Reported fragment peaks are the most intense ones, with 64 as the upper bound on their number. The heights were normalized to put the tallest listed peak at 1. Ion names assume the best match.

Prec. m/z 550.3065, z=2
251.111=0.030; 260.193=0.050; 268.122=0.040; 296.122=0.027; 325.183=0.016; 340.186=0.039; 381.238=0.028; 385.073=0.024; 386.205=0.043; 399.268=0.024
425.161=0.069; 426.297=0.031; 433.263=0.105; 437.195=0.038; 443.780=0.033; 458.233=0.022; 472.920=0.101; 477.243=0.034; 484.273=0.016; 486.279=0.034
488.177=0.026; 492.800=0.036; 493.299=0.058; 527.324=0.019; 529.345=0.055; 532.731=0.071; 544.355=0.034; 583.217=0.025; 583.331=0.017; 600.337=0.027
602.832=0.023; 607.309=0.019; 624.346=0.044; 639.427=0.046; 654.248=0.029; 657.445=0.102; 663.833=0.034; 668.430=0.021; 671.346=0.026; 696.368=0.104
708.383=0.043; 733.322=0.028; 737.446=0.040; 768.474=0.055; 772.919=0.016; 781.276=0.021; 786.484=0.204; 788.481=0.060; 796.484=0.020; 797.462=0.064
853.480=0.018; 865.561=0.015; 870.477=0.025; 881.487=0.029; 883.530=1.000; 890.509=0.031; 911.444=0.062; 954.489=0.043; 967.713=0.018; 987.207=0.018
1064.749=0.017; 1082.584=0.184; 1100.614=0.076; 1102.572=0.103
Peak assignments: 260.193: y_2+ +IK, 544.355: y_4+ +QR, 657.445: y_5+ +L, 786.484: y_6+ +E, 883.530: y_7+ +P, 492.800: y_8++ +T, 399.268: y_3-NH3+, 527.324: y_4-NH3+, 768.474: y_6-H2O+, 433.263: y_7-H2O++, 484.273: y_8-NH3++, 296.122: b_3-H2O+, 425.161: b_4-H2O+, 340.186: internal-PEL, 624.346: internal-PELQR
Top hit: DTPELQRIK
Certainty: low
Also possible: DTPEIQRIK [very low]; DTPELQRLK [very low]

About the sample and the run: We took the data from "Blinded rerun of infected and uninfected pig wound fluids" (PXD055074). The analysed material came from Sus scrofa domesticus. Sample conditions: material: wound fluid from dressing; time: 24 hours post infection (day 1); extract: endogenous peptides (30 kDa filtrate). Protease: trypsin. Acquisition instrument: timsTOF HT.